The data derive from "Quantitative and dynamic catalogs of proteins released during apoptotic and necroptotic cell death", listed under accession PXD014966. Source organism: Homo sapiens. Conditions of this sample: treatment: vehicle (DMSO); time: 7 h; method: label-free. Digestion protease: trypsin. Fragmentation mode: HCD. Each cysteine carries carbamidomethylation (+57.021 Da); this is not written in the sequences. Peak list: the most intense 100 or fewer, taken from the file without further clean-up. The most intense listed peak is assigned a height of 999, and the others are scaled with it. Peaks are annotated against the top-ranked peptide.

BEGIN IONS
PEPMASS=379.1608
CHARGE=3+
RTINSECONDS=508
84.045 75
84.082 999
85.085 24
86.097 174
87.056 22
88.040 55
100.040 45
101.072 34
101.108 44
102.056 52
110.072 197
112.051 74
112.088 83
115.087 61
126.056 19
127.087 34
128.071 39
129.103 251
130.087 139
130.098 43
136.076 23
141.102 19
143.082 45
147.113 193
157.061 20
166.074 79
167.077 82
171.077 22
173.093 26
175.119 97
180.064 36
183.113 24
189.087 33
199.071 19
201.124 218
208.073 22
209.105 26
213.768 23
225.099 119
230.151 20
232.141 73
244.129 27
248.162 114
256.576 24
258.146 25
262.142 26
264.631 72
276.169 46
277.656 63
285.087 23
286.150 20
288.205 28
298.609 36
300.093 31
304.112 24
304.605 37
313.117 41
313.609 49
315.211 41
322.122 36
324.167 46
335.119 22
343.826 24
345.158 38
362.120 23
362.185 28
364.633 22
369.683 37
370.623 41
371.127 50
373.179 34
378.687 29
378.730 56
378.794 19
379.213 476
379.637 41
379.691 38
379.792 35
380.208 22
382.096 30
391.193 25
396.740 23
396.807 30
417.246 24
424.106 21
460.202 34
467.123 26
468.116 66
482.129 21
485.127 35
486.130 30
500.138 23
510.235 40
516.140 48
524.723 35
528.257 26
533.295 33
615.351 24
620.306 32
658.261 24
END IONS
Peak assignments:
imm E-H2O 84.045
imm K-NH3 84.082
imm K-NH3 13C 85.085
imm D 88.040
imm K 101.108
imm E 102.056
imm R-NH3 112.088
y1-H2O+ 129.103
y1-NH3+ 130.087
y1+ 147.113
a2+ 189.087
b2-H2O+ 199.071
y2-H2O+ 244.129
y2+ 262.142
b6-NH3++ 364.633
y7++ 460.202
y8++ 524.723
Best match: SERPCDEDK
Certainty: 90%
Molecular formula: C43H70N14O20S
Bond coverage: 4 of 8
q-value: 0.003
From protein: Zinc finger protein 280C (ZNF280C, Q8ND82)
Species: Homo sapiens